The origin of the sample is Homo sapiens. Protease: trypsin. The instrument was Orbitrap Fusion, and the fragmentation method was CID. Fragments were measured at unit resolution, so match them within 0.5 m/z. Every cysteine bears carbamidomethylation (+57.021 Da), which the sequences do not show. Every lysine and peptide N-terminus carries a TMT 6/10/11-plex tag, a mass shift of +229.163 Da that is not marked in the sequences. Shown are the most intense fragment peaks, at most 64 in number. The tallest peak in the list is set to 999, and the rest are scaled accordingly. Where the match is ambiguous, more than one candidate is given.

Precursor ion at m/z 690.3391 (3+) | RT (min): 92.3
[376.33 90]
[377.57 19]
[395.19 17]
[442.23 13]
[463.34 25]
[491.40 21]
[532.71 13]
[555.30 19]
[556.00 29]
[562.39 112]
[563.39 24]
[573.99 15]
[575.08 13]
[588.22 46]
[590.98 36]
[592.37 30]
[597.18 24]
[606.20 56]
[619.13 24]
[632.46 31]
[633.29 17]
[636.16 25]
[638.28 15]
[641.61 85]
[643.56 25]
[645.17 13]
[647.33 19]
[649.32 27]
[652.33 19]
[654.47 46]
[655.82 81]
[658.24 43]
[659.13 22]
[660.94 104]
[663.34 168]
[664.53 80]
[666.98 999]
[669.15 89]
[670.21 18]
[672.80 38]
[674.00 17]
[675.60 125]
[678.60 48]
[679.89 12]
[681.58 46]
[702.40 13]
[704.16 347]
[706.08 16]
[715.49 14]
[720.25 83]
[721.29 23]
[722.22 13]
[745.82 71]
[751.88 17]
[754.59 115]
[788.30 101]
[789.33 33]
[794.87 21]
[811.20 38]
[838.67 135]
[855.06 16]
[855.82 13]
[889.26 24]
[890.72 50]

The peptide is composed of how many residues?
Residue count: 13.

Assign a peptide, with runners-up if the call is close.
CVCAPDCSNITWK (near certain)

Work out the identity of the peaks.
704.16: b(10)++, 663.34: y(3)+, 838.67: b(12)-H2O++, 675.60: y(9)++, 754.59: b(11)++, 562.39: y(2)+, 376.33: y(1)+, 720.25: b(4)+, 664.53: y(3)+ iso1, 649.32: b(3)+, 563.39: y(2)+ iso1, 721.29: b(4)+ iso1

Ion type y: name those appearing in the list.
y1, y2, y3 and y9.

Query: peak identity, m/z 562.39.
The ion y(2)+ accounts for m/z 562.39: the last 2 residues (WK), charge 1+.